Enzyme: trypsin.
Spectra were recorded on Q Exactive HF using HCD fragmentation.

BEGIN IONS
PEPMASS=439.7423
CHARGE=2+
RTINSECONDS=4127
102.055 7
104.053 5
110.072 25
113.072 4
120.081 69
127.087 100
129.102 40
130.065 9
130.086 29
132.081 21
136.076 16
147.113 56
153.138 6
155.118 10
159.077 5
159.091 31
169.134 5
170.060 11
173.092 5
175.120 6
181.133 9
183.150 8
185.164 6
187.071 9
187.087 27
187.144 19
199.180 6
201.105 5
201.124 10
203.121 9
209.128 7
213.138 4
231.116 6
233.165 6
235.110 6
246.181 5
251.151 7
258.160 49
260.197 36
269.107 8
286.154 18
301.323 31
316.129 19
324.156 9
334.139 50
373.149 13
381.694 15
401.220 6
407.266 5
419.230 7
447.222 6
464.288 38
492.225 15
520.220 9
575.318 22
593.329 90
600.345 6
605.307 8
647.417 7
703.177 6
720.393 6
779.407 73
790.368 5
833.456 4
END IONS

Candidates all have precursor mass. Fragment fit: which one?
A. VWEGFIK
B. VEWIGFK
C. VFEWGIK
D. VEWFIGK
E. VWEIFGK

A fits best. b and y ions with a match: 7 for A, 3 for B, 3 for C, 3 for D and 5 for E.

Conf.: 99%
Fragment ions: 147.113 [y1+], 260.197 [y2+], 407.266 [y3+], 464.288 [y4+], 593.329 [y5+], 779.407 [y6+], 286.154 [b2+], 129.102 [y1-H2O+], 130.086 [y1-NH3+], 575.318 [y5-H2O+], 381.694 [y6-NH3++], 258.160 [a2+], 159.077 [internal EG-CO], 187.071 [internal EG], 316.129 [internal WE], 334.139 [internal EGF], 373.149 [internal WEG], 447.222 [internal EGFI], 520.220 [internal WEGF], 102.055 [immonium E], 120.081 [immonium F], 159.091 [immonium W]